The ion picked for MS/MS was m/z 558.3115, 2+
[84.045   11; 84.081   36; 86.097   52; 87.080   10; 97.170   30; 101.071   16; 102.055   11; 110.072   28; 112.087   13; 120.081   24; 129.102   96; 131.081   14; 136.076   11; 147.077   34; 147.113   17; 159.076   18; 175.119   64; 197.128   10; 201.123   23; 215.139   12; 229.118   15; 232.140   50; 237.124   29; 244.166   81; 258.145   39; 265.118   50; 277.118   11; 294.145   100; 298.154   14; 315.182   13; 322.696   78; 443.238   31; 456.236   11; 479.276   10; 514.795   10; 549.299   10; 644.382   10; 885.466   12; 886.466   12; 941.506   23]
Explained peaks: 175.119 -> y1 +R, 644.382 -> y5, 322.696 -> y5²⁺, 479.276 -> y8²⁺ +VVD, 514.795 -> y9²⁺ +A, 159.076 -> b2 +SA, 258.145 -> b3 +V, 941.506 -> b9, 131.081 -> a2, 84.045 -> imm. E-H2O, 86.097 -> imm. L/I, 102.055 -> imm. E, 112.087 -> imm. R-NH3
Peptide: SAVVDEAIRR
Probability correct: 98%
Other possibilities: none in contention
Modified residues: none
Elemental formula: C46H82N16O16
Share of listed intensity explained: 31%
Bonds covered: 5 of 9
Measured neutral mass: 1114.608 Da
Order not fixed by the main ion series: V4-D5, E6-R9

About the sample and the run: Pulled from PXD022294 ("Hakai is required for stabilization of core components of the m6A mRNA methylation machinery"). Sample origin: Drosophila melanogaster. Conditions of this sample: strain: S2R+; material: cells; genotype: control knockdown (lacZ dsRNA). Protein digestion was performed with trypsin. Instrument: Q Exactive Plus, HCD.